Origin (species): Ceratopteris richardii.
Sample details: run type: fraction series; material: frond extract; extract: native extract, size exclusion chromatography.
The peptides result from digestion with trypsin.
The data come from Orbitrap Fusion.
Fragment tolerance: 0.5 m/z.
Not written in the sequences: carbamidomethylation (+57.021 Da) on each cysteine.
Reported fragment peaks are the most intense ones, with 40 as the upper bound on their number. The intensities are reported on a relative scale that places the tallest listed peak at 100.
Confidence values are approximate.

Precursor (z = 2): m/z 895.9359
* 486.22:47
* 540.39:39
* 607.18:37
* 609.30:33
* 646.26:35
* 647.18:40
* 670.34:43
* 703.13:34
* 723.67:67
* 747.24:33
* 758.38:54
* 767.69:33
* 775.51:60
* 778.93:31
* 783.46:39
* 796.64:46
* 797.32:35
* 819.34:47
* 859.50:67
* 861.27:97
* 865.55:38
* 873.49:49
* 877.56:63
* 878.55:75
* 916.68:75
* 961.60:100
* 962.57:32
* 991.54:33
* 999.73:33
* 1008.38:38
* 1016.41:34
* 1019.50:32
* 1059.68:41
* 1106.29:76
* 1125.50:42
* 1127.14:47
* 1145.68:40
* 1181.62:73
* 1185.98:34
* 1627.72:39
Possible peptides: {"AYLFDGYWEDIGTIK": "very likely, 90%"}
Modifications: none; Molecular formula: C86H119N17O25; Calculated mass: 1789.8563 Da; Precursor error: +0.5 ppm; Bonds covered: 5 of 14; Source protein: Glucose-1-phosphate adenylyltransferase (KP509_10G070100, A0A8T2U2Y2); Protein positions: 344-358; Species: Ceratopteris richardii; Measured neutral mass: 1789.857 Da
Identified fragments: 646.26 -> y6; 775.51 -> y7; 961.60 -> y8; 1181.62 -> y10; 778.93 -> y13++; 1016.41 -> b8; 1145.68 -> b9; 962.57 -> y8 13C